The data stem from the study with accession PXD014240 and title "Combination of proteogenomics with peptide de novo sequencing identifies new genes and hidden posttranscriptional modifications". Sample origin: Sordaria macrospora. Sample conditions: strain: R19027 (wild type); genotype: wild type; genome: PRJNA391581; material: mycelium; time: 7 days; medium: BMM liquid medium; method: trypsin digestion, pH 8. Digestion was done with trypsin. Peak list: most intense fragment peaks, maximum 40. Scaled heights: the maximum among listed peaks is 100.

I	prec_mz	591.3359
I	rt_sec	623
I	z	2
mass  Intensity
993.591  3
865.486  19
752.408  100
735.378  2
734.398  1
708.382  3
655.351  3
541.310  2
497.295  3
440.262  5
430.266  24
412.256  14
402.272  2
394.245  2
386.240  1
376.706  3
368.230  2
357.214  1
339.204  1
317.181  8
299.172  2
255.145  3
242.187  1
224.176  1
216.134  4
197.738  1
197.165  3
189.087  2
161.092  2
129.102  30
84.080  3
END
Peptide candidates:
  TSKLPNTPAPR (confident)
Modifications: none
Theoretical neutral mass: 1180.6564 Da
Precursor mass error: +0.7 ppm
Matched intensity: 82%
Backbone bonds with an ion: 6 of 10
Source protein: Uncharacterized protein (SMACR_03183, A0A8S8ZYU0)
Organism: Sordaria macrospora
Neutral mass: 1180.657 Da
Residues whose order the peaks leave open: T1-S2, P8-R11
Labelled peaks:
* 752.408 = y7
* 430.266 = b4
* 865.486 = y8
* 412.256 = b4-H2O
* 317.181 = b3
* 440.262 = y4
* 216.134 = int. SK
* 497.295 = y9(2+)
* 255.145 = y2-NH3
* 655.351 = y6
* 376.706 = y7(2+)
* 84.080 = immonium K-NH3
* 993.591 = y9
* 299.172 = b3-H2O
* 402.272 = a4
* 735.378 = y7-NH3
* 189.087 = b2
* 161.092 = a2
* 541.310 = y5
* 242.187 = int. KL
* 734.398 = y7-H2O